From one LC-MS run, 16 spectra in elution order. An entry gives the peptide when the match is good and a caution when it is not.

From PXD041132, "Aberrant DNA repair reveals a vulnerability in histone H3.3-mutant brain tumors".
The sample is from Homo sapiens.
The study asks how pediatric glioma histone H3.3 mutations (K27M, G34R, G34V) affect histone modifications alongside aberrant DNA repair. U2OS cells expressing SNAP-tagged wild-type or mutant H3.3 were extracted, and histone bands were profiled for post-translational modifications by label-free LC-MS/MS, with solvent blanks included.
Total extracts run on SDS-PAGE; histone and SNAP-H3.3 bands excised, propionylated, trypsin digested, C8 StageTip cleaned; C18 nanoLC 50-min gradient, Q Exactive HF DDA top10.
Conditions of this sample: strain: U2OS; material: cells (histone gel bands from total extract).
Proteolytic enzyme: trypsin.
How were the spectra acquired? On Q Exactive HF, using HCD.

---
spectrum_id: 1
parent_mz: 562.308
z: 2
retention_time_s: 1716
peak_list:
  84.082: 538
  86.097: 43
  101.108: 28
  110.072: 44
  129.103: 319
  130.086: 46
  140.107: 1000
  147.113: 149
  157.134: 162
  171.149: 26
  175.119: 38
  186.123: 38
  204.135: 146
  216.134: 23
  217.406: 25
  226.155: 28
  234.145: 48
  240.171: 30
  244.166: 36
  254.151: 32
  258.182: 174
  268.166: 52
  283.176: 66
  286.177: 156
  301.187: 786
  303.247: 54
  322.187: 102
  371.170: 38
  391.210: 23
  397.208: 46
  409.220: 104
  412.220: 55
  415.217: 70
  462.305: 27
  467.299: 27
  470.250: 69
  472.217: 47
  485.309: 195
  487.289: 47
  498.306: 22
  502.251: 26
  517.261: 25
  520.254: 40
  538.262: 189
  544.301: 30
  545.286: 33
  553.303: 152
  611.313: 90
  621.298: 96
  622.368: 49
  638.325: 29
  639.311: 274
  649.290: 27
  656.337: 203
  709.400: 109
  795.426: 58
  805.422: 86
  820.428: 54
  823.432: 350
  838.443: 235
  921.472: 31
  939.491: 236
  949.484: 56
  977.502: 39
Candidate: [Propionyl]-KTESHK[Propionyl]PGK (60%) / K[Propionyl]TESHK[Propionyl]PGK (30%)
Marked peaks (top candidate):
147.113,y(1) +K
204.135,y(2) +G
301.187,y(3) +P
485.309,y(4) +K[Propionyl]
622.368,y(5) +H
709.400,y(6) +S
838.443,y(7) +E
939.491,y(8) +T
470.250,y(8)++
286.177,b(2) +[Propionyl]-KT
415.217,b(3) +E
502.251,b(4) +S
639.311,b(5) +H
823.432,b(6) +K[Propionyl]
412.220,b(6)++
977.502,b(8) +PG
129.103,y(1)-H2O
130.086,y(1)-NH3
186.123,y(2)-H2O
283.176,y(3)-H2O
467.299,y(4)-H2O
820.428,y(7)-H2O
921.472,y(8)-H2O
268.166,b(2)-H2O
397.208,b(3)-H2O
621.298,b(5)-H2O
805.422,b(6)-H2O
157.134,a(1)
258.182,a(2)
611.313,a(5)
553.303,p-H2O++
322.187,int(HK[Propionyl])
391.210,int(SHK[Propionyl]-H2O)
409.220,int(SHK[Propionyl])
538.262,int(ESHK[Propionyl])
84.082,immonium K-NH3
101.108,immonium K
110.072,immonium H

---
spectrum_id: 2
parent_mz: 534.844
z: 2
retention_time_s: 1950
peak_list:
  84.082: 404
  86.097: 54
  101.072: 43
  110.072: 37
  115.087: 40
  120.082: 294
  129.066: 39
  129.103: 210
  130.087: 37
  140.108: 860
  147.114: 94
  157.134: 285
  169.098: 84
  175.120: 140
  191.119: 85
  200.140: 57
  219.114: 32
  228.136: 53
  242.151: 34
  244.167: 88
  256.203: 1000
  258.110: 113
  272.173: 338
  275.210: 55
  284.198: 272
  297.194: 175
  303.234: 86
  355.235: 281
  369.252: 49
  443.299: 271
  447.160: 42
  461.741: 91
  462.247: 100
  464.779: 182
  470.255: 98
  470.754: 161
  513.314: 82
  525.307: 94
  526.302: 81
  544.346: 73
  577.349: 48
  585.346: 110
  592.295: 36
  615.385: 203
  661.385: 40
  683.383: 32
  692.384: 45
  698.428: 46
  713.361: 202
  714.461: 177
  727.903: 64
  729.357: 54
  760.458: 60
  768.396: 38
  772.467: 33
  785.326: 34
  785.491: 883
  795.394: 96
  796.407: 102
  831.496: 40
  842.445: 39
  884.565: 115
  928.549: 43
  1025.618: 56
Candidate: K[Propionyl]VAVATPAKK (90%)
Marked peaks:
147.114,y(1) +K
275.210,y(2) +K
443.299,y(4) +PA
544.346,y(5) +T
615.385,y(6) +A
714.461,y(7) +V
785.491,y(8) +A
884.565,y(9) +V
284.198,b(2) +K[Propionyl]V
355.235,b(3) +A
129.103,y(1)-H2O
130.087,y(1)-NH3
157.134,a(1)
256.203,a(2)
169.098,int(PA)
200.140,int(AK)
242.151,int(AVA)
297.194,int(PAK)
84.082,immonium K-NH3

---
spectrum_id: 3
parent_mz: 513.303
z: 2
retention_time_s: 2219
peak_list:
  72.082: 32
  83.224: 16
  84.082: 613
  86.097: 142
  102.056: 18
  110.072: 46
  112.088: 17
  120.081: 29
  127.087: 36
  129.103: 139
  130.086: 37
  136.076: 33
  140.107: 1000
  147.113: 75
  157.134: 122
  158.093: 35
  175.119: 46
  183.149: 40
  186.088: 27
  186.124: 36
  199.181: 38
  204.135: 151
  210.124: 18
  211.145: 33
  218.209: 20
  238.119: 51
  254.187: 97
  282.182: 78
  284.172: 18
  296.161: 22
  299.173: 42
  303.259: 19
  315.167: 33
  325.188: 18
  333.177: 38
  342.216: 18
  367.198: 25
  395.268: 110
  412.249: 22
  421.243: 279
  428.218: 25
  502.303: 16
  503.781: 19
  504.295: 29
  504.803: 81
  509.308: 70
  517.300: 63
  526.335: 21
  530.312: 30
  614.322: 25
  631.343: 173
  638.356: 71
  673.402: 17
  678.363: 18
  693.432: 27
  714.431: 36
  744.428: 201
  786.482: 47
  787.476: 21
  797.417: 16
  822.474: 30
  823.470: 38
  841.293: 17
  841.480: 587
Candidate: K[Propionyl]PLNK[Propionyl]EGK (65%) / [Propionyl]-KPLNK[Propionyl]EGK (25%)
Marked peaks (top candidate):
147.113,y(1) +K
204.135,y(2) +G
333.177,y(3) +E
517.300,y(4) +K[Propionyl]
631.343,y(5) +N
744.428,y(6) +L
841.480,y(7) +P
421.243,y(7)++
282.182,b(2) +K[Propionyl]P
395.268,b(3) +L
509.308,b(4) +N
693.432,b(5) +K[Propionyl]
822.474,b(6) +E
129.103,y(1)-H2O
130.086,y(1)-NH3
186.124,y(2)-H2O
315.167,y(3)-H2O
614.322,y(5)-NH3
823.470,y(7)-H2O
157.134,a(1)
254.187,a(2)
504.295,p-H2O++
183.149,int(PL-CO)
211.145,int(PL)
299.173,int(NK[Propionyl])
325.188,int(PLN)
428.218,int(NK[Propionyl]E)
638.356,int(PLNK[Propionyl]E)
84.082,immonium K-NH3
86.097,immonium L/I
102.056,immonium E

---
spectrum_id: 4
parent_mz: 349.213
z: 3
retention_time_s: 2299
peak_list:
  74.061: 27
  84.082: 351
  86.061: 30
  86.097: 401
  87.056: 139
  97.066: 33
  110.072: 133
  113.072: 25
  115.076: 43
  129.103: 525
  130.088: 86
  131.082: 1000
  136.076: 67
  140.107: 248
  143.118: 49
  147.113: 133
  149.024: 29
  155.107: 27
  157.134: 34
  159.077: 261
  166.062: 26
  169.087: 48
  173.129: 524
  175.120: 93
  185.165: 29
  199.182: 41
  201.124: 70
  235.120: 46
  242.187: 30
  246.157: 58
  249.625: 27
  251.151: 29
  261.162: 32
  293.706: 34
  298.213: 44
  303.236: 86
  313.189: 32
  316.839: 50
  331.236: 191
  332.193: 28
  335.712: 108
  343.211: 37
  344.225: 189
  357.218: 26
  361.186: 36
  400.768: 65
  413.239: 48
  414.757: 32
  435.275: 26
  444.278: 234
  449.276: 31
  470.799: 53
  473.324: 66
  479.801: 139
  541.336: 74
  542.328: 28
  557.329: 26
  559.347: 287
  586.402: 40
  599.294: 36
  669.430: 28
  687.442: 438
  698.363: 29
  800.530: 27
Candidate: SASIKDIK[Propionyl]K (90%)
Marked peaks:
147.113,y(1) +K
74.061,y(1)++
331.236,y(2) +K[Propionyl]
559.347,y(4) +DI
687.442,y(5) +K
344.225,y(5)++
800.530,y(6) +I
400.768,y(6)++
444.278,y(7)++ +S
479.801,y(8)++ +A
159.077,b(2) +SA
129.103,y(1)-H2O
130.088,y(1)-NH3
541.336,y(4)-H2O
542.328,y(4)-NH3
669.430,y(5)-H2O
335.712,y(5)-NH3++
435.275,y(7)-H2O++
470.799,y(8)-H2O++
131.082,a(2)
343.211,p-H2O+++
173.129,int(SI-CO)
201.124,int(SI)
242.187,int(IK)
298.213,int(IK[Propionyl])
413.239,int(DIK[Propionyl])
84.082,immonium K-NH3
86.097,immonium L/I

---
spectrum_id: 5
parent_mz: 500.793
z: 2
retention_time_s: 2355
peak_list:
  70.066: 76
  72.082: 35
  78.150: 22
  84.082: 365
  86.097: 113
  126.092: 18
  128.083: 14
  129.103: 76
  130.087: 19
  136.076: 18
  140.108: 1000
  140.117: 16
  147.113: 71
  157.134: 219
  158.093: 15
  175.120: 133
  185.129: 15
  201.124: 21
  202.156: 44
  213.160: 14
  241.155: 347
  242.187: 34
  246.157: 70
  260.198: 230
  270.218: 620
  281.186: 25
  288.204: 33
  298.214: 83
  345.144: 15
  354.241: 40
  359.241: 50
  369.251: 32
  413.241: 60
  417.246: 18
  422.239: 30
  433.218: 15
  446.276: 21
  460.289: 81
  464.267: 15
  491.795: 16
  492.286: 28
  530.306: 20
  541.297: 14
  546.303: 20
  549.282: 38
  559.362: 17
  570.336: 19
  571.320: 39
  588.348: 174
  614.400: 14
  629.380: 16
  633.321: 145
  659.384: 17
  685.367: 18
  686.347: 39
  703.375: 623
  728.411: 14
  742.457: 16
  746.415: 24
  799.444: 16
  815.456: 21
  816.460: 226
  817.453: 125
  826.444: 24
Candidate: K[Propionyl]LDQTIAR (75%) / [Propionyl]-KLDQTIAR (10%)
Marked peaks (top candidate):
175.120,y(1) +R
246.157,y(2) +A
359.241,y(3) +I
460.289,y(4) +T
588.348,y(5) +Q
703.375,y(6) +D
816.460,y(7) +L
298.214,b(2) +K[Propionyl]L
413.241,b(3) +D
541.297,b(4) +Q
158.093,y(1)-NH3
570.336,y(5)-H2O
571.320,y(5)-NH3
685.367,y(6)-H2O
686.347,y(6)-NH3
281.186,b(2)-NH3
157.134,a(1)
270.218,a(2)
492.286,p-NH3++
185.129,int(IA)
345.144,int(DQT)
86.097,immonium L/I

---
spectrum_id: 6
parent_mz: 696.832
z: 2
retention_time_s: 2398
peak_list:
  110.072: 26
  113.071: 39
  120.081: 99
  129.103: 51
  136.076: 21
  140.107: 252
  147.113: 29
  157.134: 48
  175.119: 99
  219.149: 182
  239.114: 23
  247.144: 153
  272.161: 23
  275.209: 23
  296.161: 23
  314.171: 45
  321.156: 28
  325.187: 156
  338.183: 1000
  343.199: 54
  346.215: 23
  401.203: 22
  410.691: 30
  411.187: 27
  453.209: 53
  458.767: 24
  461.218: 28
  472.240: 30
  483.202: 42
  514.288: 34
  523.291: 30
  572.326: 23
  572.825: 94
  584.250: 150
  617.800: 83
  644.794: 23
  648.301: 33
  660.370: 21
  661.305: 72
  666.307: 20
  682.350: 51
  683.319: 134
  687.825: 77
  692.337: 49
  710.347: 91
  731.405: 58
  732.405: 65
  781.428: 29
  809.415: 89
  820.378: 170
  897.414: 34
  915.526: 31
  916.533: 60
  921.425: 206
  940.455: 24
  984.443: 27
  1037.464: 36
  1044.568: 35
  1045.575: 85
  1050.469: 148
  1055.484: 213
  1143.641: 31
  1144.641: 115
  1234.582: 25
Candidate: ASK[Propionyl]ETHVMDYR (90%)
Marked peaks:
175.119,y(1) +R
338.183,y(2) +Y
453.209,y(3) +D
584.250,y(4) +M
683.319,y(5) +V
820.378,y(6) +H
410.691,y(6)++
921.425,y(7) +T
461.218,y(7)++
1050.469,y(8) +E
1234.582,y(9) +K[Propionyl]
617.800,y(9)++
343.199,b(3) +ASK[Propionyl]
472.240,b(4) +E
710.347,b(6) +TH
809.415,b(7) +V
940.455,b(8) +M
1055.484,b(9) +D
321.156,y(2)-NH3
325.187,b(3)-H2O
692.337,b(6)-H2O
1037.464,b(9)-H2O
682.350,a(6)
687.825,p-H2O++
239.114,int(TH)
272.161,int(SK[Propionyl])
296.161,int(K[Propionyl]E-H2O)
314.171,int(K[Propionyl]E)
401.203,int(SK[Propionyl]E)
483.202,int(HVMD)
110.072,immonium H
136.076,immonium Y

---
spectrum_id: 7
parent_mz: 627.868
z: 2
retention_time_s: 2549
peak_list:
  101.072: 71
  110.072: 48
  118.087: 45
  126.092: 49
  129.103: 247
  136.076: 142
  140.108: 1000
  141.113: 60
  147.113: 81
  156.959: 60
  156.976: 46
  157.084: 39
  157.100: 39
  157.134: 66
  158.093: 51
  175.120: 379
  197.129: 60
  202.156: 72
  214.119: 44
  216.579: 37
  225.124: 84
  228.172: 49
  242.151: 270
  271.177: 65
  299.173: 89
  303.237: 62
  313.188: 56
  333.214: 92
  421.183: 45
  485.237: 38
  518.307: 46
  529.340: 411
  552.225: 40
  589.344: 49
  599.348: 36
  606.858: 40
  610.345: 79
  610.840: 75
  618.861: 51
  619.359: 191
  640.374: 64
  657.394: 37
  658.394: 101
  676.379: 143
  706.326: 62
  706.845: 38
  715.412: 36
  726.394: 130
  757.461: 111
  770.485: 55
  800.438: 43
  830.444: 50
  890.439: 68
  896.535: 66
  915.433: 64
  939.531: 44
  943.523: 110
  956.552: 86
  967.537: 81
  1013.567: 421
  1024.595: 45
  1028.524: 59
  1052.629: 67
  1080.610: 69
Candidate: GGVQRVEGK[Propionyl]LR (90%)
Marked peaks:
175.120,y(1) +R
529.340,y(4) +GK[Propionyl]L
658.394,y(5) +E
757.461,y(6) +V
599.348,y(10)++
214.119,b(3) +GGV
299.173,b(6)++ +QRV
726.394,b(7) +E
967.537,b(9) +GK[Propionyl]
1080.610,b(10) +L
158.093,y(1)-NH3
271.177,y(2)-NH3
640.374,y(5)-H2O
896.535,y(7)-NH3
1024.595,y(8)-NH3
1052.629,a(10)
618.861,p-H2O++
619.359,p-NH3++
101.072,immonium Q

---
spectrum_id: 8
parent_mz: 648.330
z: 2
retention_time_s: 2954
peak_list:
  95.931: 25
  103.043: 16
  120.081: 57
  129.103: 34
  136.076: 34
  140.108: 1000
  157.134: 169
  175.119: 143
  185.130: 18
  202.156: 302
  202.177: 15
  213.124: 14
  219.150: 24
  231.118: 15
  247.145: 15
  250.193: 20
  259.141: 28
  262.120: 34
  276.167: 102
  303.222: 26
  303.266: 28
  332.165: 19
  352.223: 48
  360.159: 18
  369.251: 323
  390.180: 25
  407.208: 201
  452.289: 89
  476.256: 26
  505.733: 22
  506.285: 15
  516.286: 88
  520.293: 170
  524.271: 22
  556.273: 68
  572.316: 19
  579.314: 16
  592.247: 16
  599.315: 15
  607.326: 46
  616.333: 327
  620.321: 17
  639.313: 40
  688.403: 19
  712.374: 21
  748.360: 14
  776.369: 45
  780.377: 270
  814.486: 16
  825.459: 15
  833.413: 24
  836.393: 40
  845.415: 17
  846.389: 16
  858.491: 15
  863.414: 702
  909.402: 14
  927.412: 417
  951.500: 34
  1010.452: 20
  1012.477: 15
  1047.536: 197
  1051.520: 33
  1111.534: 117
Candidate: K[Propionyl]K[Propionyl]M[Oxidation]MEIMTR (75%) / [Propionyl]-KK[Propionyl]M[Oxidation]MEIMTR (10%)
Marked peaks (top candidate):
175.119,y(1) +R
276.167,y(2) +T
407.208,y(3) +M
520.293,y(4) +I
780.377,y(6) +ME
927.412,y(7) +M[Oxidation]
1111.534,y(8) +K[Propionyl]
556.273,y(8)++
369.251,b(2) +K[Propionyl]K[Propionyl]
516.286,b(3) +M[Oxidation]
776.369,b(5) +ME
259.141,y(2)-NH3
390.180,y(3)-NH3
863.414,y(7)-CH4SO
909.402,y(7)-H2O
1047.536,y(8)-CH4SO
524.271,y(8)-CH4SO++
352.223,b(2)-NH3
452.289,b(3)-CH4SO
712.374,b(5)-CH4SO
825.459,b(6)-CH4SO
157.134,a(1)
616.333,p-CH4SO++
592.247,int(K[Propionyl]M[Oxidation]ME)

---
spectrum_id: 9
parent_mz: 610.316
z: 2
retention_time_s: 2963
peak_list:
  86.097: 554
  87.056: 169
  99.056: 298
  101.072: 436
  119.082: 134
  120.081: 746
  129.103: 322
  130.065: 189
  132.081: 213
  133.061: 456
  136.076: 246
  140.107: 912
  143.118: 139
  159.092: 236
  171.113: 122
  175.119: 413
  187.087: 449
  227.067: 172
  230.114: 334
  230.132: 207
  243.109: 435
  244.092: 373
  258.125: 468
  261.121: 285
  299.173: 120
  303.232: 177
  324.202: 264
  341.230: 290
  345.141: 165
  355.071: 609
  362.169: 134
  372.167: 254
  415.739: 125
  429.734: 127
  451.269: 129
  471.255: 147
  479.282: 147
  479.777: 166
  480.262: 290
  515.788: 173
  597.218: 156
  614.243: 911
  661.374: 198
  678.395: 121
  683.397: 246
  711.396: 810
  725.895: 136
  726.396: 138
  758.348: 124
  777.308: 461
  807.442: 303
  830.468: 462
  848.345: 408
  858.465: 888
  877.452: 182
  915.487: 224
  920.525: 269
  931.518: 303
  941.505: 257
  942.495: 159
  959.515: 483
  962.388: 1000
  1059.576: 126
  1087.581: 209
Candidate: K[Propionyl]RPSWFTQN (80%) / [Propionyl]-KRPSWFTQN (5%) / none of these (15%)
Marked peaks (top candidate):
133.061,y(1) +N
261.121,y(2) +Q
362.169,y(3) +T
341.230,b(2) +K[Propionyl]R
711.396,b(5) +PSW
858.465,b(6) +F
429.734,b(6)++
959.515,b(7) +T
480.262,b(7)++
1087.581,b(8) +Q
243.109,y(2)-H2O
244.092,y(2)-NH3
345.141,y(3)-NH3
324.202,b(2)-NH3
941.505,b(7)-H2O
942.495,b(7)-NH3
471.255,b(7)-H2O++
683.397,a(5)
830.468,a(6)
931.518,a(7)
1059.576,a(8)
87.056,immonium N
101.072,immonium Q
120.081,immonium F
159.092,immonium W

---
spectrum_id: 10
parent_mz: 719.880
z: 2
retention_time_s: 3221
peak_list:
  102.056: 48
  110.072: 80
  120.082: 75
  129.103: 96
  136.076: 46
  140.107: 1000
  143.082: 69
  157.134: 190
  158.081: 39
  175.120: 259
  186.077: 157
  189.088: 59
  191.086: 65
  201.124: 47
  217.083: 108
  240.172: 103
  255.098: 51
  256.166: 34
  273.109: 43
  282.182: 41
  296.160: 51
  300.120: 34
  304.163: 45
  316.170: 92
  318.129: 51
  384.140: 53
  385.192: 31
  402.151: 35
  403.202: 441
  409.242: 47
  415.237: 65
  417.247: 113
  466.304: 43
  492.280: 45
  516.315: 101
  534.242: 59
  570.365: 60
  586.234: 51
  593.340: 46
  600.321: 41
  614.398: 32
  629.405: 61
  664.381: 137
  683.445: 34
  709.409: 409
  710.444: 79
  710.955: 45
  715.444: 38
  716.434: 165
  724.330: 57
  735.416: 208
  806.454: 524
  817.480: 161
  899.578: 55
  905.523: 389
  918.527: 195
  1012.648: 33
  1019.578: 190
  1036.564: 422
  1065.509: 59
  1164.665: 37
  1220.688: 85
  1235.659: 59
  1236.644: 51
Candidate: SMK[Propionyl]MVAAAK[Propionyl]YAR (90%)
Marked peaks:
175.120,y(1) +R
593.340,y(4) +K[Propionyl]YA
664.381,y(5) +A
735.416,y(6) +A
806.454,y(7) +A
905.523,y(8) +V
1036.564,y(9) +M
1220.688,y(10) +K[Propionyl]
403.202,b(3) +SMK[Propionyl]
534.242,b(4) +M
385.192,b(3)-H2O
191.086,a(2)
415.237,int(K[Propionyl]MV)
136.076,immonium Y

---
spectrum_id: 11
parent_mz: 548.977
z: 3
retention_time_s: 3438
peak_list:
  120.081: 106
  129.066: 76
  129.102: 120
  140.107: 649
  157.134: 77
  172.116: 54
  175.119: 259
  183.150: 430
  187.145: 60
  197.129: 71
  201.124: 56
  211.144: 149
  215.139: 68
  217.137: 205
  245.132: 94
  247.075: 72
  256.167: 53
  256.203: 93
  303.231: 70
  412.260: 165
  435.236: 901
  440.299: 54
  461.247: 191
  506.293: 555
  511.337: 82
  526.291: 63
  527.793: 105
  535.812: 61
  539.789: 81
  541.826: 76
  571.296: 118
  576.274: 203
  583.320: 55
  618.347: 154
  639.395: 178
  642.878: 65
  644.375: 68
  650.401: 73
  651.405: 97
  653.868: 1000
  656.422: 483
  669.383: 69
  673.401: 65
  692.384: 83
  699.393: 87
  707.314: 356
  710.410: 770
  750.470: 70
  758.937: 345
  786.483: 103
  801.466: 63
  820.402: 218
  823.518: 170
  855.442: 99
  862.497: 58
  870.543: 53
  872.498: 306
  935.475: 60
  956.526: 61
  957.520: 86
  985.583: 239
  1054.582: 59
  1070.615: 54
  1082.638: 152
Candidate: RLGLAQK[Propionyl]LMDQASR at M+2 (90%)
Marked peaks:
175.119,y(1) +R
461.247,y(4) +QAS
576.274,y(5) +D
707.314,y(6) +M
820.402,y(7) +L
440.299,b(4)
511.337,b(5) +A
639.395,b(6) +Q
823.518,b(7) +K[Propionyl]
412.260,b(7)++
583.320,b(10)-NH3++

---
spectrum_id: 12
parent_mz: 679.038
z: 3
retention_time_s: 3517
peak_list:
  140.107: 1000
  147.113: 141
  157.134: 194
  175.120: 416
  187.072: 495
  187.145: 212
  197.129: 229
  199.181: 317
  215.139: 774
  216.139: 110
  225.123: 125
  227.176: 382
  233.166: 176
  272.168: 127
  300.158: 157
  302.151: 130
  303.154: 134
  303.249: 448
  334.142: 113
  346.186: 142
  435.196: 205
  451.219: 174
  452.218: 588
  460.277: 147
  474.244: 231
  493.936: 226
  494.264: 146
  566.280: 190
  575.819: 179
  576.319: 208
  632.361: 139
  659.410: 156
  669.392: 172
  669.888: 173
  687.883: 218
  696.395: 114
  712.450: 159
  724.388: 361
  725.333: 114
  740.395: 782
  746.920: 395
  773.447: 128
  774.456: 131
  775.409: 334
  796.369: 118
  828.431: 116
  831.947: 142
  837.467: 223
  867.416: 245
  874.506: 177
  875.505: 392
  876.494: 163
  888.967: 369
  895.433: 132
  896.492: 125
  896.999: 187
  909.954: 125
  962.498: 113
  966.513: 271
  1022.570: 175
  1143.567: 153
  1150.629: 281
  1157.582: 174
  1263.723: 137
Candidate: EIGELTQLK[Propionyl]ELHIQGNR at M+1 (90%)
Marked peaks:
175.120,y(1) +R
346.186,y(3) +GN
474.244,y(4) +Q
724.388,y(6) +HI
837.467,y(7) +L
966.513,y(8) +E
1150.629,y(9) +K[Propionyl]
575.819,y(9)++
1263.723,y(10) +L
632.361,y(10)++
696.395,y(11)++ +Q
746.920,y(12)++ +T
896.492,y(15)++ +GEL
300.158,b(3) +EIG
687.883,y(11)-NH3++
225.123,b(2)-H2O
215.139,a(2)
576.319,y(9)++ isotope
896.999,y(15)++ isotope

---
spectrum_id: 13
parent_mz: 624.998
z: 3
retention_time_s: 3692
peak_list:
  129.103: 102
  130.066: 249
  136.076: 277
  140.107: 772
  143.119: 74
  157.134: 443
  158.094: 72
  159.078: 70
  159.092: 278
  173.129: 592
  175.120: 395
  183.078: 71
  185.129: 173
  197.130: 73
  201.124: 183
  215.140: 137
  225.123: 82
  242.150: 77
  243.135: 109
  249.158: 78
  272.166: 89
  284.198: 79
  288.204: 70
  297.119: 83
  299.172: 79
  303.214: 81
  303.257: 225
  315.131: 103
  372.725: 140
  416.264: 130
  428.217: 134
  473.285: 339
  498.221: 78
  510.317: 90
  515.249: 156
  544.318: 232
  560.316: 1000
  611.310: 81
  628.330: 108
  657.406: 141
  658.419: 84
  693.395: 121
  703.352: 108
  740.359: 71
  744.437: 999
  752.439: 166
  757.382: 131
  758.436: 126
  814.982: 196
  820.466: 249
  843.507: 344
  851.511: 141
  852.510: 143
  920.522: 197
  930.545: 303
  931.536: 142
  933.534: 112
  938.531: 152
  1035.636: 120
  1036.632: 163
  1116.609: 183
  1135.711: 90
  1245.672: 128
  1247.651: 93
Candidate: SLENAIEWSVK[Propionyl]SGQIR (90%)
Marked peaks:
175.120,y(1) +R
288.204,y(2) +I
416.264,y(3) +Q
473.285,y(4) +G
560.316,y(5) +S
744.437,y(6) +K[Propionyl]
372.725,y(6)++
843.507,y(7) +V
930.545,y(8) +S
1116.609,y(9) +W
1245.672,y(10) +E
201.124,b(2) +SL
515.249,b(5) +ENA
628.330,b(6) +I
757.382,b(7) +E
158.094,y(1)-NH3
498.221,b(5)-NH3
611.310,b(6)-NH3
740.359,b(7)-NH3
173.129,a(2)
157.134,int(AI-CO)
185.129,int(AI)
215.140,int(LE-CO)
225.123,int(LE-H2O)
242.150,int(QI)
243.135,int(LE)
284.198,int(VK[Propionyl])
297.119,int(ENA-H2O)
299.172,int(NAI)
315.131,int(ENA)
428.217,int(LENA)
159.092,immonium W

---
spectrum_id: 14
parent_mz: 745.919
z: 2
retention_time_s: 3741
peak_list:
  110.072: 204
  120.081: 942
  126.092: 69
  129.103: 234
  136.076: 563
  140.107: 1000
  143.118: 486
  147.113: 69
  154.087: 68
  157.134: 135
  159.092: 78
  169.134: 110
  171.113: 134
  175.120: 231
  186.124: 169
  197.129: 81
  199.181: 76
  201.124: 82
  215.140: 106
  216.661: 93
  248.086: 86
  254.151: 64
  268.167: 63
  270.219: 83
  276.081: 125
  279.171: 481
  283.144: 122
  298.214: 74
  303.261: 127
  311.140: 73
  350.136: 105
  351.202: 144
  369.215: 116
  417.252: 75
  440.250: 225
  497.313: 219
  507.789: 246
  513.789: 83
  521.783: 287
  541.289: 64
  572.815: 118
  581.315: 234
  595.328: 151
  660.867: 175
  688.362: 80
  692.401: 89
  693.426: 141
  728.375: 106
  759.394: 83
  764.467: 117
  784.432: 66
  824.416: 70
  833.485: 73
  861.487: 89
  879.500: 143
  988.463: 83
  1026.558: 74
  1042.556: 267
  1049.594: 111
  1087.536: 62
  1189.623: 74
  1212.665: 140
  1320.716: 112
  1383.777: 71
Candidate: GIPSK[Propionyl]KPVADYFL (65%) / GIPSKK[Propionyl]PVADYFL (25%)
Marked peaks (top candidate):
279.171,y(2) +FL
824.416,y(7)
1320.716,y(11)
660.867,y(11)++
171.113,b(2) +GI
268.167,b(3) +P
764.467,b(7)
1049.594,b(10) +VAD
1212.665,b(11) +Y
143.118,a(2)
350.136,int(ADY)
351.202,int(PSK[Propionyl]-H2O)
369.215,int(PSK[Propionyl])
497.313,int(PSK[Propionyl]K)
693.426,int(PSK[Propionyl]KPV)
120.081,immonium F
136.076,immonium Y

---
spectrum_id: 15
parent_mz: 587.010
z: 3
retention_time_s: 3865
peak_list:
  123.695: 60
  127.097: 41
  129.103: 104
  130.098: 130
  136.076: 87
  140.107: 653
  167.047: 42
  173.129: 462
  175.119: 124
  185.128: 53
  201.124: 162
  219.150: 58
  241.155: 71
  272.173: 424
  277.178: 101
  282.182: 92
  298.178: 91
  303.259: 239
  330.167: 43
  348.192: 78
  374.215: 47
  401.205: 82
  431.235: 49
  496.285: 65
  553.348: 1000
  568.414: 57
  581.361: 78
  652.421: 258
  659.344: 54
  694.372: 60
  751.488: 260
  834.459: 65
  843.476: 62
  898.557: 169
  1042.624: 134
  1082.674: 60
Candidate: TVEALYK[Propionyl]FVVPK[Propionyl]PR (90%)
Marked peaks:
175.119,y(1) +R
272.173,y(2) +P
553.348,y(4) +PK[Propionyl]
277.178,y(4)++
652.421,y(5) +V
751.488,y(6) +V
898.557,y(7) +F
1082.674,y(8) +K[Propionyl]
201.124,b(2) +TV
330.167,b(3) +E
401.205,b(4) +A
431.235,b(7)++ +LYK[Propionyl]
496.285,b(5)-H2O
659.344,b(6)-H2O
173.129,a(2)
185.128,int(AL)
282.182,int(PK[Propionyl])
348.192,int(YK[Propionyl])
136.076,immonium Y

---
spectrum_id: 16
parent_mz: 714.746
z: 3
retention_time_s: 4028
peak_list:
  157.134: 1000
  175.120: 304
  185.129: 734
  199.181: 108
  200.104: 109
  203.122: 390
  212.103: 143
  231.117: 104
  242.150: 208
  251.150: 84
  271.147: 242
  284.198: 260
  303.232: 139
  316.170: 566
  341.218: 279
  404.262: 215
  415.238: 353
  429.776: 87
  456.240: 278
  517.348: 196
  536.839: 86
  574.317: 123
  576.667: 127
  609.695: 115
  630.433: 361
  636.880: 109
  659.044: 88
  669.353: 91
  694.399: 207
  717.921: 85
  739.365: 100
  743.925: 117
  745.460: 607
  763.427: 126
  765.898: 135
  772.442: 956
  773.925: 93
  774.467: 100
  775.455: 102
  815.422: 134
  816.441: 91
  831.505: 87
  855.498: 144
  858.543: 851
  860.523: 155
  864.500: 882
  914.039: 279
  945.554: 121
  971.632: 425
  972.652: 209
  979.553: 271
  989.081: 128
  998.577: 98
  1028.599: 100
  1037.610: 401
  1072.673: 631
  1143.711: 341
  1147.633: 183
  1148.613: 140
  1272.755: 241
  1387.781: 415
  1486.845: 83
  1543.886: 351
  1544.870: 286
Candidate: AIMVK[Propionyl]GVDEATIIDILTKR (90%)
Marked peaks:
175.120,y(1) +R
404.262,y(3) +TK
517.348,y(4) +L
630.433,y(5) +I
745.460,y(6) +D
858.543,y(7) +I
429.776,y(7)++
971.632,y(8) +I
1072.673,y(9) +T
536.839,y(9)++
1143.711,y(10) +A
1272.755,y(11) +E
636.880,y(11)++
1387.781,y(12) +D
694.399,y(12)++
1486.845,y(13) +V
743.925,y(13)++
1543.886,y(14) +G
772.442,y(14)++
864.500,y(15)++ +K[Propionyl]
914.039,y(16)++ +V
609.695,y(16)+++
979.553,y(17)++ +M
185.129,b(2) +AI
316.170,b(3) +M
415.238,b(4) +V
763.427,y(14)-H2O++
855.498,y(15)-H2O++
157.134,a(2)
203.122,int(MV-CO)
231.117,int(MV)
242.150,int(K[Propionyl]G)
284.198,int(VK[Propionyl])
341.218,int(VK[Propionyl]G)